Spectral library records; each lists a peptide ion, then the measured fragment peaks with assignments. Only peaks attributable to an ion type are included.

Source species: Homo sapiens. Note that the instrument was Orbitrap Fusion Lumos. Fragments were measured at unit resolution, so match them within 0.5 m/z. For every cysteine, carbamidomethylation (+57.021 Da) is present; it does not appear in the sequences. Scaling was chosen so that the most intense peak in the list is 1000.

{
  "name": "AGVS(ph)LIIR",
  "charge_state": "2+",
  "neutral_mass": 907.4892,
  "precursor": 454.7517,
  "mz_values": [175.07,200.10,228.20,271.15,288.21,383.38,401.33,583.43,584.43,681.55],
  "intensity_values": [61,663,120,21,56,24,27,1000,14,28],
  "ion": ["y_1+","a_3+","b_3+","y_2-NH3+","y_2+","y_3-H2O+","y_3+","y_5-H3PO4+","y_5-H3PO4+ isotope","y_5+"]
}
ID confidence: 0.90